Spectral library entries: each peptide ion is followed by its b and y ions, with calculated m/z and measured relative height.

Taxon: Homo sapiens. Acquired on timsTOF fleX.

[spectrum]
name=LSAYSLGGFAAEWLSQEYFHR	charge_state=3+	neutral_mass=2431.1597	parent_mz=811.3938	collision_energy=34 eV
272.160 / 0.22 "b3"
435.224 / 0.23 "b4"
522.256 / 0.29 "b5"
622.310 / 0.25 "y4"
635.340 / 0.29 "b6"
692.361 / 0.20 "b7"
733.347 / 0.20 "y11^2"
749.383 / 0.21 "b8"
751.352 / 0.17 "y5"
768.865 / 0.34 "y12^2"
870.910 / 0.17 "y14^2"
896.451 / 0.08 "b9"
899.421 / 1.00 "y15^2"
955.963 / 0.19 "y16^2"
966.443 / 0.18 "y7"
967.488 / 0.33 "b10"
999.479 / 0.27 "y17^2"
1079.527 / 0.24 "y8"
1081.010 / 0.23 "y18^2"
1116.529 / 0.22 "y19^2"
1160.045 / 0.20 "y20^2"
1167.568 / 0.13 "b12"
1265.606 / 0.07 "y9"
1394.649 / 0.14 "y10"
1536.723 / 0.03 "y12"

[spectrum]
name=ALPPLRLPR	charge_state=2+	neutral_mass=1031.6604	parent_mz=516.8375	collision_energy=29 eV
379.234 / 0.68 "b4"
385.256 / 0.79 "y3"
648.419 / 0.35 "b6"
654.441 / 0.20 "y5"
751.494 / 1.00 "y6"
761.503 / 0.61 "b7"
848.547 / 0.73 "y7"
858.556 / 0.09 "b8"
961.631 / 0.10 "y8"

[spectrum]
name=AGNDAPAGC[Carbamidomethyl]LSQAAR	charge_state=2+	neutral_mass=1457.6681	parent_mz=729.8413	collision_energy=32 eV
246.156 / 0.45 "y2"
317.193 / 0.46 "y3"
358.136 / 0.49 "b4"
429.173 / 0.46 "b5"
532.284 / 0.38 "y5"
597.263 / 0.31 "b7"
645.368 / 0.29 "y6"
654.284 / 0.32 "b8"
805.398 / 0.68 "y7"
814.315 / 0.32 "b9"
862.420 / 0.84 "y8"
927.399 / 0.43 "b10"
933.457 / 0.49 "y9"
1014.431 / 0.62 "b11"
1030.510 / 1.00 "y10"
1101.547 / 0.41 "y11"
1142.490 / 0.07 "b12"
1284.564 / 0.57 "b14"

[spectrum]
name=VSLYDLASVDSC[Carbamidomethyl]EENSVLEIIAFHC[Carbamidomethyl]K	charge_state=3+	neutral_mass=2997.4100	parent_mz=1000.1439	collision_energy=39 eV
300.192 / 0.29 "b3"
463.255 / 0.60 "b4"
509.263 / 0.82 "y8^2"
578.282 / 0.69 "b5"
662.308 / 0.55 "y5"
691.366 / 0.77 "b6"
762.403 / 0.56 "b7"
924.935 / 0.30 "y15^2"
948.504 / 0.49 "b9"
968.451 / 0.52 "y16^2"
1017.519 / 0.44 "y8"
1025.964 / 0.62 "y17^2"
1063.531 / 0.46 "b10"
1075.498 / 0.64 "y18^2"
1119.014 / 1.00 "y19^2"
1130.603 / 0.55 "y9"
1154.533 / 0.44 "y20^2"
1211.075 / 0.10 "y21^2"
1268.588 / 0.70 "y22^2"
1350.120 / 0.61 "y23^2"

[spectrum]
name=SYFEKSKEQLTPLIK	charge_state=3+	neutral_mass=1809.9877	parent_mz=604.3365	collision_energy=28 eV
251.103 / 0.06 "b2"
398.171 / 0.17 "b3"
470.334 / 0.35 "y4"
564.272 / 0.52 "b9^2"
578.850 / 0.42 "y10^2"
620.814 / 0.60 "b10^2"
642.898 / 0.46 "y11^2"
684.465 / 0.35 "y6"
707.419 / 0.42 "y12^2"
719.864 / 0.35 "b12^2"
776.406 / 0.89 "b13^2"
780.953 / 1.00 "y13^2"
812.524 / 0.42 "y7"
832.948 / 0.39 "b14^2"
870.436 / 0.23 "b7"
941.567 / 0.25 "y8"
1341.668 / 0.06 "b11"

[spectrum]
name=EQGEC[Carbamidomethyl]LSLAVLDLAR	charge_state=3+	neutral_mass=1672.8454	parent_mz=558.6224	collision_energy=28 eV
359.240 / 0.78 "y3"
444.173 / 0.68 "b4"
474.267 / 0.70 "y4"
587.351 / 0.93 "y5"
686.420 / 1.00 "y6"
717.287 / 0.80 "b6"
757.457 / 0.31 "y7"
804.319 / 0.63 "b7"
870.541 / 0.29 "y8"
917.403 / 0.33 "b8"
957.573 / 0.79 "y9"
988.440 / 0.70 "b9"
1087.509 / 0.32 "b10"

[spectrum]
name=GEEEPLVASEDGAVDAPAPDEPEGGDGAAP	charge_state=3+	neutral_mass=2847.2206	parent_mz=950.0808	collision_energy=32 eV
445.157 / 0.79 "b4"
544.236 / 0.48 "y7"
655.293 / 0.39 "b6"
754.362 / 1.00 "b7"
770.332 / 0.32 "y9"
825.399 / 0.68 "b8"
899.374 / 0.24 "y10"
912.431 / 0.17 "b9"
1014.401 / 0.27 "y11"
1041.474 / 0.17 "b10"
1111.454 / 0.45 "y12"
1182.491 / 0.47 "y13"
1279.544 / 0.42 "y14"
1284.559 / 0.29 "b13"
1350.581 / 0.44 "y15"
1383.627 / 0.58 "b14"
1564.676 / 0.15 "y17"
1569.692 / 0.41 "b16"

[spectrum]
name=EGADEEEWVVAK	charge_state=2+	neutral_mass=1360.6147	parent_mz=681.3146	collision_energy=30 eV
317.218 / 1.00 "y3"
373.135 / 0.60 "b4"
416.287 / 0.42 "y4"
502.178 / 0.30 "b5"
602.366 / 0.64 "y5"
731.409 / 0.92 "y6"
860.451 / 0.27 "y7"
946.342 / 0.56 "b8"
989.494 / 0.63 "y8"
1045.411 / 0.31 "b9"
1104.521 / 0.55 "y9"
1144.479 / 0.63 "b10"
1175.558 / 0.54 "y10"

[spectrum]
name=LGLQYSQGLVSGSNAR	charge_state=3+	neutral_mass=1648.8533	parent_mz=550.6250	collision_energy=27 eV
284.197 / 0.35 "b3"
360.199 / 0.65 "y3"
447.231 / 0.57 "y4"
504.252 / 0.70 "y5"
575.319 / 0.80 "b5"
591.284 / 0.97 "y6"
619.810 / 0.69 "y12^2"
683.839 / 0.29 "y13^2"
690.353 / 0.81 "y7"
803.437 / 0.19 "y8"
847.431 / 1.00 "b8"
960.515 / 0.34 "b9"
1059.583 / 0.58 "b10"

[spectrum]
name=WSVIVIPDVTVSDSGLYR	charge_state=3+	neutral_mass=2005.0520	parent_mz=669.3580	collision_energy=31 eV
274.119 / 0.12 "b2"
338.182 / 0.39 "y2"
373.187 / 0.33 "b3"
451.266 / 0.35 "y3"
486.271 / 0.41 "b4"
508.288 / 0.14 "y4"
585.340 / 0.53 "b5"
595.320 / 0.76 "y5"
654.825 / 0.70 "y12^2"
698.424 / 0.63 "b6"
710.347 / 0.36 "y6"
711.367 / 0.40 "y13^2"
760.901 / 0.37 "y14^2"
795.476 / 0.17 "b7"
797.379 / 1.00 "y7"
896.447 / 0.66 "y8"
910.494 / 0.43 "y17^2"
910.503 / 0.64 "b8"
997.495 / 0.67 "y9"
1009.572 / 0.10 "b9"
1096.563 / 0.05 "y10"
1110.619 / 0.22 "b10"
1209.688 / 0.06 "b11"
1211.590 / 0.15 "y11"
1308.643 / 0.42 "y12"

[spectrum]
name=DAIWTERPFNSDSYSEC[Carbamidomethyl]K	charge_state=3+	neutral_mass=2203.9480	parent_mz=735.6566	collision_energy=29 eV
300.155 / 1.00 "b3"
486.235 / 0.96 "b4"
659.315 / 0.37 "b11^2"
809.844 / 0.54 "y13^2"
860.368 / 0.45 "y14^2"
872.426 / 0.41 "b7"
953.407 / 0.16 "y15^2"
1009.949 / 0.38 "y16^2"

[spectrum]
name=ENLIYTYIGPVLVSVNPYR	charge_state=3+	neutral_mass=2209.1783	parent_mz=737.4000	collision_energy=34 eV
244.093 / 0.45 "b2"
357.177 / 0.84 "b3"
435.235 / 0.28 "y3"
470.261 / 0.17 "b4"
474.269 / 0.62 "y8^2"
549.278 / 0.50 "y4"
572.330 / 0.45 "y10^2"
600.840 / 0.89 "y11^2"
633.324 / 0.16 "b5"
648.346 / 0.61 "y5"
657.382 / 0.48 "y12^2"
734.372 / 0.57 "b6"
735.378 / 0.86 "y6"
738.914 / 0.65 "y13^2"
789.438 / 0.47 "y14^2"
834.447 / 1.00 "y7"
870.970 / 0.15 "y15^2"
897.435 / 0.25 "b7"
927.512 / 0.49 "y16^2"
947.531 / 0.19 "y8"
1010.519 / 0.39 "b8"
1046.599 / 0.42 "y9"
1067.541 / 0.14 "b9"
1143.652 / 0.20 "y10"
1200.674 / 0.16 "y11"
1263.662 / 0.12 "b11"
1313.758 / 0.23 "y12"
1376.746 / 0.51 "b12"

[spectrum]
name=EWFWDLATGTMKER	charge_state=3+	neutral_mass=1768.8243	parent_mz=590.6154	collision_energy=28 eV
316.129 / 0.62 "b2"
361.187 / 0.16 "y6^2"
411.711 / 0.76 "y7^2"
432.257 / 0.43 "y3"
447.229 / 0.77 "y8^2"
463.198 / 0.43 "b3"
503.771 / 0.42 "y9^2"
561.285 / 0.66 "y10^2"
563.297 / 0.56 "y4"
654.324 / 1.00 "y11^2"
664.345 / 0.33 "y5"
721.366 / 0.18 "y6"
727.858 / 0.46 "y12^2"
820.898 / 0.39 "y13^2"
822.414 / 0.83 "y7"
893.451 / 0.52 "y8"
1006.535 / 0.49 "y9"
1121.562 / 0.32 "y10"

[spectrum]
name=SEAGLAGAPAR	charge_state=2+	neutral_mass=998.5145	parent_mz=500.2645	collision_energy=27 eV
288.119 / 0.61 "b3"
343.209 / 0.31 "y3"
345.140 / 0.19 "b4"
414.246 / 0.48 "y4"
471.267 / 0.79 "y5"
542.305 / 1.00 "y6"
586.283 / 0.26 "b7"
655.389 / 0.31 "y7"
712.410 / 0.45 "y8"
783.447 / 0.51 "y9"